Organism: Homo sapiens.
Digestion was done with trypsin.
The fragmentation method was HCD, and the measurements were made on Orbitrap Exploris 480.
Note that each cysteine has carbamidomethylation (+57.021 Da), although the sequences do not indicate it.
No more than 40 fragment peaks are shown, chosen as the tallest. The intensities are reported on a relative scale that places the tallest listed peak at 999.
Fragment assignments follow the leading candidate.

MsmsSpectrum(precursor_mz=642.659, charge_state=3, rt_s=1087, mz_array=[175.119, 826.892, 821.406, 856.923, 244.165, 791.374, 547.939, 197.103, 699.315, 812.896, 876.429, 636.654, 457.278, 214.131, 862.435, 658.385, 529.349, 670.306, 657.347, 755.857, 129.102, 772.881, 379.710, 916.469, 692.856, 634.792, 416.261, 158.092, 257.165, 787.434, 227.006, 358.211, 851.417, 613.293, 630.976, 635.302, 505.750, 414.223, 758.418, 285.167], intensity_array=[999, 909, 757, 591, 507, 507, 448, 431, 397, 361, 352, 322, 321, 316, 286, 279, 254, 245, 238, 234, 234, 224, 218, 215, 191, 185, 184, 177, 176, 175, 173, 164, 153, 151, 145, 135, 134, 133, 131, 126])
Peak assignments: [(175.119, "y1"), (826.892, "b16++"), (821.406, "y15++"), (856.923, "y16++"), (791.374, "b15++"), (547.939, "y15+++"), (197.103, "b2-NH3"), (699.315, "b13++"), (812.896, "y15-NH3++"), (876.429, "b17++"), (636.654, "prec-H2O+++"), (214.131, "b2"), (658.385, "y6"), (529.349, "y5"), (670.306, "b7"), (657.347, "y12++"), (755.857, "b14++"), (772.881, "y14++"), (916.469, "y8"), (692.856, "y13++"), (634.792, "b12++"), (416.261, "y4"), (158.092, "y1-NH3"), (257.165, "y2-NH3"), (787.434, "y7"), (613.293, "b6"), (505.750, "b10++"), (285.167, "b3")]
Possible peptides:
#1 GRAPCAGPSREEELAAVR (prob. 0.99)
Modified residues: only the fixed ones | Elemental formula: C78H132N28O27S | Bonds covered: 14 of 17 | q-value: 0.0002 | Protein: Multiple myeloma tumor-associated protein 2 (MMTAG2, Q9BU76) | Protein positions: 54-71